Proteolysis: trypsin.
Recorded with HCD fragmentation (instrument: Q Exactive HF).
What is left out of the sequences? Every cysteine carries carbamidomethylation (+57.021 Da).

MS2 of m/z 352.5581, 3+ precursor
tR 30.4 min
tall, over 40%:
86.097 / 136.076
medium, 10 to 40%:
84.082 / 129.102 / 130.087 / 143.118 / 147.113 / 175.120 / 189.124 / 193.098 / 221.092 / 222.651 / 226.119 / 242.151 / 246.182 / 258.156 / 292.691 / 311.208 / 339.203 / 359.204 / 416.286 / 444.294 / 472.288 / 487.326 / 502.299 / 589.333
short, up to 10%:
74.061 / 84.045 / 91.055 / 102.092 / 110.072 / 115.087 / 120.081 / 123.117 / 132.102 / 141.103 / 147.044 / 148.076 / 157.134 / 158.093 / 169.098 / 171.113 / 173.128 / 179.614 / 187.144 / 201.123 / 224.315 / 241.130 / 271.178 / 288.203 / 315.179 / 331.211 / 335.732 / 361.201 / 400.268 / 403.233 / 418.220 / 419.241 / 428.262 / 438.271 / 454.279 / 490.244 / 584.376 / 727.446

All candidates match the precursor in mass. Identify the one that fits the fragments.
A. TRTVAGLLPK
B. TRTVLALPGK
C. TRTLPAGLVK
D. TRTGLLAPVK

TRTLPAGLVK (C). Matching the b and y ions to the spectrum gives 4 for A, 4 for B, 10 for C and 5 for D.

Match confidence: very high
Assignments: y1(2+) 74.061, imm. K-NH3 84.082, imm. L/I 86.097, y1-H2O 129.102, y1-NH3 130.087, y1 147.113, int. PAG 226.119, b2-NH3 241.130, int. AGL 242.151, y2 246.182, b2 258.156, y6(2+) 292.691, a3 331.211, int. LPAG 339.203, b3 359.204, y4 416.286, int. PAGLV 438.271, a4 444.294, b4-H2O 454.279, b4 472.288, y5 487.326, y6 584.376